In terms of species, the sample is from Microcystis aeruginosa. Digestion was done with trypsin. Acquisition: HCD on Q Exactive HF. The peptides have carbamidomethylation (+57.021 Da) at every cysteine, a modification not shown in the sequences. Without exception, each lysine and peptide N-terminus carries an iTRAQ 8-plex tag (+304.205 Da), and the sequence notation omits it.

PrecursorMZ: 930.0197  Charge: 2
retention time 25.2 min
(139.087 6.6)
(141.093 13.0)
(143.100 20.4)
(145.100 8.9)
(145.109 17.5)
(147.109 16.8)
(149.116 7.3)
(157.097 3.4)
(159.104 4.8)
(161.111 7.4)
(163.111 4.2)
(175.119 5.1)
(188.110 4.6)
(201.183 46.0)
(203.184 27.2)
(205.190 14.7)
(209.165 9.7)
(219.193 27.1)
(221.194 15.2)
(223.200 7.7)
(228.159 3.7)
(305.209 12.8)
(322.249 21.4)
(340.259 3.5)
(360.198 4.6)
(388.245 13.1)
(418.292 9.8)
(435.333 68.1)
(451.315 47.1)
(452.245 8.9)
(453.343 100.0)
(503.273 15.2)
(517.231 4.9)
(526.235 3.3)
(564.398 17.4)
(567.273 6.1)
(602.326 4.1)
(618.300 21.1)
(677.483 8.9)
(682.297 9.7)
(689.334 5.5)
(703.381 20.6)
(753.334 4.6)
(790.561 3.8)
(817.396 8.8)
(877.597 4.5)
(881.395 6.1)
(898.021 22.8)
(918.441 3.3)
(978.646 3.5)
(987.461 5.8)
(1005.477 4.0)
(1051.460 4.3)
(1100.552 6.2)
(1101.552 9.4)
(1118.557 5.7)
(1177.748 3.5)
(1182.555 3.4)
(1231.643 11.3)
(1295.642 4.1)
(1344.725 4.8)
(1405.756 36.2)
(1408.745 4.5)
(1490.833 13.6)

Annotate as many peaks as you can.
305.209 (whole tag); 451.315 (y1); 452.245 (b1); 503.273 (b2-CH4SO); 564.398 (y2); 567.273 (b2); 618.300 (b3-CH4SO); 677.483 (y3); 682.297 (b3); 689.334 (b4-CH4SO); 753.334 (b4); 790.561 (y4); 817.396 (b5-CH4SO); 877.597 (y5); 881.395 (b5); 898.021 (p-CH4SO(2+)); 918.441 (b6-CH4SO); 978.646 (y6); 1005.477 (b7-CH4SO); 1051.460 (b7-H2O); 1118.557 (b8-CH4SO); 1177.748 (y8); 1182.555 (b8); 1231.643 (b9-CH4SO); 1295.642 (b9); 1344.725 (b10-CH4SO)

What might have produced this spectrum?
M[Oxidation]DDAQTSLLLK
Assignment confidence: almost certain, 99%
Next best: n/a

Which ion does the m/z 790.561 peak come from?
The peak at m/z 790.561 is assigned to y4, which represents the last 4 residues (LLLK), charge 1+.

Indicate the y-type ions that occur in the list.
y1, y2, y3, y4, y5, y6 and y8.

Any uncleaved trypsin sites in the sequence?
Zero.

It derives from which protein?
YlqD protein (MAE_58860, B0JJ00), residues 1 to 11.